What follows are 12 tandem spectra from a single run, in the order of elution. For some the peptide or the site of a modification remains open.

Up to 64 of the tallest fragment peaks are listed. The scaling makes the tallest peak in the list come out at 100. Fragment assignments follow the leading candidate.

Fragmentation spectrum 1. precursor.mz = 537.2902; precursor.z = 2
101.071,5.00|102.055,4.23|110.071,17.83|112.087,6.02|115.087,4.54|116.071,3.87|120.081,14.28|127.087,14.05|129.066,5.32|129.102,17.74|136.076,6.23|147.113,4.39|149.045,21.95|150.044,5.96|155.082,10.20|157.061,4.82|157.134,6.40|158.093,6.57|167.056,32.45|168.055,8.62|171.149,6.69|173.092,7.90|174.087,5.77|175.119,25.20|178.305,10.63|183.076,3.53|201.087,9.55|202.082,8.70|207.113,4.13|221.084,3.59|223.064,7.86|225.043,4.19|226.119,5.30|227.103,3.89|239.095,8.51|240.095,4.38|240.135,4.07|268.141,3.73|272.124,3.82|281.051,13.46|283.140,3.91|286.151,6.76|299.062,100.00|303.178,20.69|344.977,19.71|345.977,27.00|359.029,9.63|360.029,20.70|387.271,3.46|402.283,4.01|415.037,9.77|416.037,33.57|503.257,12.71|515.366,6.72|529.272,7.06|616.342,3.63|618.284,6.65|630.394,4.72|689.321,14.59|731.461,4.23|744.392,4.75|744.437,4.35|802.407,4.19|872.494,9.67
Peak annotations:
129.102	y_1-H2O
872.494	y_8
202.082	b_2
515.366	y_4
112.087	R-NH3 immonium
174.087	a_2
630.394	y_5
147.113	y_1
744.437	y_6
402.283	y_3
Candidates, best first:
- NSGANDIVRK - high
PTMs: none
Precursor mass error: +3.1 ppm
Observed mass: 1072.566 Da
Stretches of unproven order: N1-S2, G3-A4, V8-R9

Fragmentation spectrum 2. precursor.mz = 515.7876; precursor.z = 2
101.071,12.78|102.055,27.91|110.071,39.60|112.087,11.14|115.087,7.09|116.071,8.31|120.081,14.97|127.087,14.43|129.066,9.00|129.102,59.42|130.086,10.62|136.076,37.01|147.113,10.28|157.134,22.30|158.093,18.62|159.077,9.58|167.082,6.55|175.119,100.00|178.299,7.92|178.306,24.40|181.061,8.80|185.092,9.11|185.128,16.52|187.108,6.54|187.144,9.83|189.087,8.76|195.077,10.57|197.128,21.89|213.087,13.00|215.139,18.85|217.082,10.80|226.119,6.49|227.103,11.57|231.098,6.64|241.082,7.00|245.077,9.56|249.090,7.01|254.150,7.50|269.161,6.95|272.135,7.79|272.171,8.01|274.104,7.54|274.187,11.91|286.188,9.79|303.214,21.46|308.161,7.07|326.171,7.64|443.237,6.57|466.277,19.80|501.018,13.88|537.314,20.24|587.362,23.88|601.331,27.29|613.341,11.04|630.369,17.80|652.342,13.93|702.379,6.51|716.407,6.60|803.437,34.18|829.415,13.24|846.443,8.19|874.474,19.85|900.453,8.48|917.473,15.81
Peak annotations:
175.119	y_1
102.055	E immonium
157.134	a_2
158.093	y_1-NH3
630.369	y_5
185.128	b_2
917.473	y_8
829.415	y_7-NH3
112.087	R-NH3 immonium
613.341	y_5-NH3
900.453	y_8-NH3
846.443	y_7
272.135	y_2-NH3
274.104	SEG internal
254.150	b_3-H2O
443.237	y_3-NH3
Candidates, best first:
- IASEGLK(carb)NR - high
PTMs: carbamylation on K7
Precursor mass error: +3.8 ppm
Observed mass: 1029.561 Da
Stretches of unproven order: S3-E4, G5-N8

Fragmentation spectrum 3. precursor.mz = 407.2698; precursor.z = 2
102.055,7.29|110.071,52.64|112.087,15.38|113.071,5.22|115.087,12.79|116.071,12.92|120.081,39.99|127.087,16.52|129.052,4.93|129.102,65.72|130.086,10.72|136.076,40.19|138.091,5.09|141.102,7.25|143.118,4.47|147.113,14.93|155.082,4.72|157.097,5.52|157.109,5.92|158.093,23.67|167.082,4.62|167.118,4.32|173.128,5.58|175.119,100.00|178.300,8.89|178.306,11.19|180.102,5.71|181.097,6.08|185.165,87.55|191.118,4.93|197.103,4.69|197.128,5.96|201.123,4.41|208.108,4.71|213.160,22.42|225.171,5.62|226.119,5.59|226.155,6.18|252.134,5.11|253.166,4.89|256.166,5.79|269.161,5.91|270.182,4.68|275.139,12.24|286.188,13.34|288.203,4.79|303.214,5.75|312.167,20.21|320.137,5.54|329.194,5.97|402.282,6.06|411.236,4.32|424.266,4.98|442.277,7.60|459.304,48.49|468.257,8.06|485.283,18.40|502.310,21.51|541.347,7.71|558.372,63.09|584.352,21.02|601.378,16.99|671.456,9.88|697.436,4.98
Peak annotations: none made
Candidates, best first: unknown
Observed mass: 812.525 Da

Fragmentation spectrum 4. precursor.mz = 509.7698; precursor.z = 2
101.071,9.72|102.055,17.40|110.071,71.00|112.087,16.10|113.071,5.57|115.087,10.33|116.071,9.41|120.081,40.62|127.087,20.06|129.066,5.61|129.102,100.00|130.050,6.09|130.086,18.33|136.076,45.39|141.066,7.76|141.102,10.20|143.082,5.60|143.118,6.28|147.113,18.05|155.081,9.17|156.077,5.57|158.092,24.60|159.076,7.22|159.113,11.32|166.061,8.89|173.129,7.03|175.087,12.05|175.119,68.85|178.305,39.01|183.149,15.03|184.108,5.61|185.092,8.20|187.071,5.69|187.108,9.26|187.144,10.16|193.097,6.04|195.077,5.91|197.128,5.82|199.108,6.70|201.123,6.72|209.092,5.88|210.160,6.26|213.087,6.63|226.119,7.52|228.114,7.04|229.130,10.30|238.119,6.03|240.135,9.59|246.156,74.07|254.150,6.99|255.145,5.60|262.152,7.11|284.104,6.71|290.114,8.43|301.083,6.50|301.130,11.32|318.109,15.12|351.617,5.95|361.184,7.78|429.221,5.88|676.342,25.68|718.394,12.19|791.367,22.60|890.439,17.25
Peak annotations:
246.156	y_2
175.119	y_1
676.342	y_5
158.092	y_1-NH3
791.367	y_6
890.439	y_7
112.087	R-NH3 immonium
229.130	y_2-NH3
361.184	y_3
210.160	b_2-H2O
Candidates, best first:
- KVDW(ox)LDAR - moderate
Observed mass: 1017.525 Da

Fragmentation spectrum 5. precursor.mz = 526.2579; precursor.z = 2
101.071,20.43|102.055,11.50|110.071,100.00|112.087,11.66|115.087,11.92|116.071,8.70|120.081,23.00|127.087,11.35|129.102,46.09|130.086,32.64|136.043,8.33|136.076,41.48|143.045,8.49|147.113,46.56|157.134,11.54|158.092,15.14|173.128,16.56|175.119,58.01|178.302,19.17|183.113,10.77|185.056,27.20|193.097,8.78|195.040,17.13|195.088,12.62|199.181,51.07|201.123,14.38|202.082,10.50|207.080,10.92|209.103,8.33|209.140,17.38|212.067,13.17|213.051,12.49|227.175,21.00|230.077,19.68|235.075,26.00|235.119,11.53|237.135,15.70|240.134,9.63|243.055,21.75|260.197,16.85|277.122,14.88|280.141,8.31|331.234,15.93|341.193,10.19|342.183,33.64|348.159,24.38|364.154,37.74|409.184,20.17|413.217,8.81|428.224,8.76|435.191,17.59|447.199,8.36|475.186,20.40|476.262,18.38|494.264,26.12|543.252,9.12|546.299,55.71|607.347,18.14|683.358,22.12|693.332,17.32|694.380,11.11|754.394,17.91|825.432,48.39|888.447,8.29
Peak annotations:
147.113	y_1
129.102	y_1-H2O
130.086	y_1-NH3
494.264	y_4
101.071	Q immonium
230.077	b_2
607.347	y_5
260.197	y_2
331.234	y_3
212.067	b_2-H2O
213.051	b_2-NH3
694.380	y_6
202.082	a_2
Candidates, best first:
- DNQSLM(diox)AIK - high
PTMs: dioxidation on M6
Precursor mass error: -0.3 ppm
Observed mass: 1050.501 Da
Stretches of unproven order: D1-N2

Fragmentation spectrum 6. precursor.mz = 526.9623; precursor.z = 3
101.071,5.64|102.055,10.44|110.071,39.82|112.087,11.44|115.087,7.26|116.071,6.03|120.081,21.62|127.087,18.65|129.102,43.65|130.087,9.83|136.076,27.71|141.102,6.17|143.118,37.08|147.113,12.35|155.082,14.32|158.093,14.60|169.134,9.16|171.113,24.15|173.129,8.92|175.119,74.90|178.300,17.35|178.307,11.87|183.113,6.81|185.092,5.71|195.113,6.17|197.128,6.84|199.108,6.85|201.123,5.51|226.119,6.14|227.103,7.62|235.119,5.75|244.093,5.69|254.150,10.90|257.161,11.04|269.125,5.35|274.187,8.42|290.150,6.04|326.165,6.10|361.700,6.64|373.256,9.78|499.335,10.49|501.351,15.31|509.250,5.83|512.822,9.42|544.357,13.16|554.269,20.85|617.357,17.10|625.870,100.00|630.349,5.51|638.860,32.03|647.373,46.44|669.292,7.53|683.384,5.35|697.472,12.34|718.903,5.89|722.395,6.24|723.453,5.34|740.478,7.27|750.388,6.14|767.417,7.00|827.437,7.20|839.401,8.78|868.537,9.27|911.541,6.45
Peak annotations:
625.870	y_11^2+
175.119	y_1
554.269	PERGN internal
617.357	y_11-NH3^2+
501.351	y_4
158.093	y_1-NH3
697.472	y_6
112.087	R-NH3 immonium
257.161	y_2-NH3
102.055	E immonium
373.256	y_3
512.822	y_9^2+
868.537	y_8
274.187	y_2
115.087	a_1
718.903	y_13^2+
269.125	GNP internal
683.384	y_12^2+
Candidates, best first:
- (carb)-VADPERGNPVKVVR - moderate
- VADPERGNPVK(carb)VVR - very low
The doubt is over which residue is modified.
Observed mass: 1577.865 Da

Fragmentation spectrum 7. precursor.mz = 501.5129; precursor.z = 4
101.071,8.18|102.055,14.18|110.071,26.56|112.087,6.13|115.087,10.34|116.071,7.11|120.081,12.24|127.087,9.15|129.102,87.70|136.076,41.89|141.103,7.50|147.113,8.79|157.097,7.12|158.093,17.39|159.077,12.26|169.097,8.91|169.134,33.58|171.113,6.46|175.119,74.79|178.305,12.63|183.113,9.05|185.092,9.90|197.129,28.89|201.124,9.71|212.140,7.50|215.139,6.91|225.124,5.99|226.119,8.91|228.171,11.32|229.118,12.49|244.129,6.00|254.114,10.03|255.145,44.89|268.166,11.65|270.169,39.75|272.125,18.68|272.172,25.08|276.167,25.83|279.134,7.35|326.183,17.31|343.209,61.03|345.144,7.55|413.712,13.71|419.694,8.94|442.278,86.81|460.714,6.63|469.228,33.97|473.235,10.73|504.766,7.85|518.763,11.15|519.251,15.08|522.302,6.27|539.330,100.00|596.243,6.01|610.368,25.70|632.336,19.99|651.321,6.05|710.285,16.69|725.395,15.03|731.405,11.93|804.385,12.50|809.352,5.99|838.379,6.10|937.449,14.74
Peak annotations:
539.330	y_5
442.278	y_4
175.119	y_1
343.209	y_3
255.145	y_2-NH3
270.169	y_5^2+
469.228	b_9^2+
169.134	PV-CO internal
197.129	PV internal
110.071	H immonium
610.368	y_6
272.172	y_2
158.093	y_1-NH3
326.183	y_3-NH3
725.395	y_7
937.449	b_9
102.055	E immonium
229.118	VE internal
159.077	SA internal
268.166	APV internal
228.171	b_2
518.763	b_10^2+
201.124	VE-CO internal
169.097	AP internal
101.071	Q immonium
141.103	AP-CO internal
460.714	b_9-NH3^2+
171.113	VA internal
522.302	y_5-NH3
112.087	R-NH3 immonium
651.321	b_6
Candidates, best first:
- VKNN(deam)GHSAQVEIDAPVAPR - moderate
- VKN(deam)NGHSAQVEIDAPVAPR - very low
The doubt is over which residue is modified.
Observed mass: 2002.022 Da

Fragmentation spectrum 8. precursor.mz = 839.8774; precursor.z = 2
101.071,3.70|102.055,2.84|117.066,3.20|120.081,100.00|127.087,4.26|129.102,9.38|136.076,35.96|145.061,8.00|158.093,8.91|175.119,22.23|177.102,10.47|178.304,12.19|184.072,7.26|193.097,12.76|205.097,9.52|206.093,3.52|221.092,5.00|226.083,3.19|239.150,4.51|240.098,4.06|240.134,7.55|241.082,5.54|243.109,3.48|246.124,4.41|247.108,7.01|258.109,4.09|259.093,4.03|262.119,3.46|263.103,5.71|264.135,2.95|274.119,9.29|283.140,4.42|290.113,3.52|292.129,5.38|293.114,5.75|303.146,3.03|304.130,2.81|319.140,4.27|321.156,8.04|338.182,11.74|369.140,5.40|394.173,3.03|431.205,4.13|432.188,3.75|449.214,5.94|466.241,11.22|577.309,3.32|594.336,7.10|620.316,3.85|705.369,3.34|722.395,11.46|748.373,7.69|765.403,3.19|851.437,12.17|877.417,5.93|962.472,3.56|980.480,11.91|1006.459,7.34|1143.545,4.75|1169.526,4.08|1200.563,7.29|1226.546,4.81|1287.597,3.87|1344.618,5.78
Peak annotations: none made
Candidates, best first: unknown
Observed mass: 1677.740 Da

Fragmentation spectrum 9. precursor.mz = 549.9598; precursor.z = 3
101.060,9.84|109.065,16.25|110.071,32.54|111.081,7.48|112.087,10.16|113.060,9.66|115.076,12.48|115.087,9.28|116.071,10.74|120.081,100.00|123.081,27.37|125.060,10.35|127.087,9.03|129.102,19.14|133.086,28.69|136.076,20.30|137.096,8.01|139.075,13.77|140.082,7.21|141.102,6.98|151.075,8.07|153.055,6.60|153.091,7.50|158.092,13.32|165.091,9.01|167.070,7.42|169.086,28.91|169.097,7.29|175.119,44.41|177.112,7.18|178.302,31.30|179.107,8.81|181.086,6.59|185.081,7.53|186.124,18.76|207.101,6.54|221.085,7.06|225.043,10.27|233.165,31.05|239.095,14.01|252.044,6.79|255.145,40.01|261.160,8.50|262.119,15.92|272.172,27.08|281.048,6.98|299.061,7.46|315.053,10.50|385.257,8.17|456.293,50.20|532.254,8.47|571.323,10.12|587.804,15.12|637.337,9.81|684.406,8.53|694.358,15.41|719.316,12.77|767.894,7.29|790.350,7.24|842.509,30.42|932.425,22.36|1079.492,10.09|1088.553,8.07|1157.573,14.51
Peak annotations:
120.081	F immonium
456.293	y_4
175.119	y_1
255.145	y_2-NH3
233.165	a_2
272.172	y_2
262.119	FN internal
694.358	y_12^2+
587.804	y_10^2+
1157.573	y_10-NH3
158.092	y_1-NH3
112.087	R-NH3 immonium
571.323	y_5
637.337	y_11^2+
684.406	y_6
261.160	b_2
385.257	y_3
767.894	y_13^2+
790.350	b_7-H2O
Candidates, best first:
- IFNVGM(diox)NRLDALPR - high
PTMs: dioxidation on M6
Precursor mass error: +0.8 ppm
Observed mass: 1646.858 Da
Stretches of unproven order: G5-R8

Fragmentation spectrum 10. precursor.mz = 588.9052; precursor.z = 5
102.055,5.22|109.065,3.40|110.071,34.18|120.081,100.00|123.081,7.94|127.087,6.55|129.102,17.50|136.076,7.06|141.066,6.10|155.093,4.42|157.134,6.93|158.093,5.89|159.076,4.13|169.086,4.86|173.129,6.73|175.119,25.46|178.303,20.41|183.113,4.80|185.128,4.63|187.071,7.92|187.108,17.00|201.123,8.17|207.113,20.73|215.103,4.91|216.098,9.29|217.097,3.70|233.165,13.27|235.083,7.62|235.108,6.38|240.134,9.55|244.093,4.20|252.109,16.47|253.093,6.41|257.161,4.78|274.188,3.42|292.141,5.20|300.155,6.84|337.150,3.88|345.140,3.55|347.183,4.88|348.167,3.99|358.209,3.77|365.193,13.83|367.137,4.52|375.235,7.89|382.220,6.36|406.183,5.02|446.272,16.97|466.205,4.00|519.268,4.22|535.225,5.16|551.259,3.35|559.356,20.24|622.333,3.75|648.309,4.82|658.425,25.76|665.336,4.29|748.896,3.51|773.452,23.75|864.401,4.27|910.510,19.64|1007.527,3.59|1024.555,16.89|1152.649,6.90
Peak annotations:
120.081	F immonium
110.071	H immonium
658.425	y_6
175.119	y_1
773.452	y_7
207.113	FS-CO internal
559.356	y_5
910.510	y_8
187.108	DV-CO internal
446.272	y_4
1024.555	y_9
252.109	NH internal
365.193	b_3
216.098	TN internal
201.123	VT internal
187.071	AD internal
375.235	y_3
157.134	IA-CO internal
1152.649	y_10
300.155	IAD internal
173.129	VT-CO internal
253.093	HD internal
235.108	FS internal
158.093	y_1-NH3
102.055	E immonium
215.103	DV internal
347.183	b_3-H2O
648.309	b_5-NH3
183.113	VT-H2O internal
257.161	y_2-NH3
185.128	IA internal
367.137	NHD internal
665.336	b_5
519.268	b_4-NH3
244.093	NE internal
159.076	AD-CO internal
466.205	NHDV internal
348.167	b_3-NH3
358.209	y_3-NH3
217.097	FS-H2O internal
1007.527	y_9-NH3
345.140	TNE internal
748.896	y_13^2+
274.188	y_2
Candidates, best first:
- LNHK(carb)EFSFIADVTNEKNHDVLATVR - moderate
Observed mass: 2939.490 Da

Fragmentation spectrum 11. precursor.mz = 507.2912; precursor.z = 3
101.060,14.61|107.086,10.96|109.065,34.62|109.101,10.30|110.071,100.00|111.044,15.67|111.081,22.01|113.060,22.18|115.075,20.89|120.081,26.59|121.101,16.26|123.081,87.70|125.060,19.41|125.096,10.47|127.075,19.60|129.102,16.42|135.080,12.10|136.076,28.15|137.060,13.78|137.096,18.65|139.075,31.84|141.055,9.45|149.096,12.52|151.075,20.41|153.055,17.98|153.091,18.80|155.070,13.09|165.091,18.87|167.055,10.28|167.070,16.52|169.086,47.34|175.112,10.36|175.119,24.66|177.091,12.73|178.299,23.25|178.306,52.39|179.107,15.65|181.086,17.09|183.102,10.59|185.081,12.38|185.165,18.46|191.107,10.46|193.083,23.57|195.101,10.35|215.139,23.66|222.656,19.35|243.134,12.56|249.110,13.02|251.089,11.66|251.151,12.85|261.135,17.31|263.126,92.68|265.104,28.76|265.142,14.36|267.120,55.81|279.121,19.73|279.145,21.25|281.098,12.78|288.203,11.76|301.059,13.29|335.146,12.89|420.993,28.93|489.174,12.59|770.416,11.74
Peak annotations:
110.071	H immonium
175.119	y_1
279.145	b_2
222.656	y_3^2+
251.151	a_2
288.203	y_2
770.416	y_6-NH3
Candidates, best first:
- (fo)-IHEIVLVEDRIR - very low
Observed mass: 1518.852 Da

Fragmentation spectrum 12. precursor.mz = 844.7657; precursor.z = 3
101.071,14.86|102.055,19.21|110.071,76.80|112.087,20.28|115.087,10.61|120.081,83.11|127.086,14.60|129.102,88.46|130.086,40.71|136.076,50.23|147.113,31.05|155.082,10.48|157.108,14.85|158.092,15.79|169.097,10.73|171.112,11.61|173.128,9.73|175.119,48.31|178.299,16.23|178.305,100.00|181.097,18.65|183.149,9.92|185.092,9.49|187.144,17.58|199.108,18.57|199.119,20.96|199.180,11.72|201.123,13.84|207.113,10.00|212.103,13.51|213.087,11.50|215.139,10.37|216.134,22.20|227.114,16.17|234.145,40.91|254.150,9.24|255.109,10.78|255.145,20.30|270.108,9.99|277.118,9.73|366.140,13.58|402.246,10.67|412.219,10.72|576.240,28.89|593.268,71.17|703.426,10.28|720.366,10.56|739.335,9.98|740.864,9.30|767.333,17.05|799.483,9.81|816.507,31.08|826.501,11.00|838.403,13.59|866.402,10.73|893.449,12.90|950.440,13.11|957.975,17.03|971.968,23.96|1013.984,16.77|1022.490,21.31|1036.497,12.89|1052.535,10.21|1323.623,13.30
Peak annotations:
129.102	y_1-H2O
120.081	F immonium
593.268	b_5
234.145	y_2
130.086	y_1-NH3
147.113	y_1
576.240	b_5-NH3
216.134	y_2-H2O
112.087	R-NH3 immonium
102.055	E immonium
767.333	b_7
227.114	b_2-NH3
101.071	Q immonium
838.403	a_8
1323.623	b_12
866.402	b_8
739.335	a_7
Candidates, best first:
- RSSFDSSVTIQDRVSFEELISK as its M+2 isotope - high
- RSSFDSSVTIQ(deam)DRVSFEELISK as its M+1 isotope - very low
A deamidated peptide is hard to tell from a heavier isotope of the unmodified one.
PTMs: none
Observed mass: 2531.275 Da (M+2 peak)
Stretches of unproven order: R1-D5, T9-D12, R13-I20

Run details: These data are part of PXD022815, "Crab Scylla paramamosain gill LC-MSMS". Taxon: Scylla paramamosain. Proteins were subjected to digestion with trypsin. MS instrument: Orbitrap Fusion Lumos | fragmentation: HCD.